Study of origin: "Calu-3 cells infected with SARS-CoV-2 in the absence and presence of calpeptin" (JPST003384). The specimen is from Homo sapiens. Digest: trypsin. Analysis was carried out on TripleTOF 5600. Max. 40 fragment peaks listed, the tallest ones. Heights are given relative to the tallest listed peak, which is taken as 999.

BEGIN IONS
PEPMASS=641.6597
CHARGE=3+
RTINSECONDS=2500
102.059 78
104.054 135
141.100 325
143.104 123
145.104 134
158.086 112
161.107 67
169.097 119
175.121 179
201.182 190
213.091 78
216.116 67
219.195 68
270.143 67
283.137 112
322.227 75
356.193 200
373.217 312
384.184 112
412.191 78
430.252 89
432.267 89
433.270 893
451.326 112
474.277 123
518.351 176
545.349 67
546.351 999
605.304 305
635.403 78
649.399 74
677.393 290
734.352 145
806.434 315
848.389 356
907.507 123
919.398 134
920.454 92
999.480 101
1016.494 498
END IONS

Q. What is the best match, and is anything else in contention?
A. (itraq8)-QLMETPANEMTPTR, 99%

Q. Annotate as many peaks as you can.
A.
- immonium M, 104.054
- internal PA-28, 141.100
- internal PA, 169.097
- y1, 175.121
- internal TPA, 270.143
- internal PAN, 283.137
- y3-17, 356.193
- y3, 373.217
- internal TPAN, 384.184
- b1, 433.270
- a2, 518.351
- b2, 546.351
- y5, 605.304
- a3, 649.399
- b3, 677.393
- y6, 734.352
- b4, 806.434
- y7, 848.389

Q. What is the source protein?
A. Cytosol aminopeptidase (LAP3, P28838), residues 201 to 214.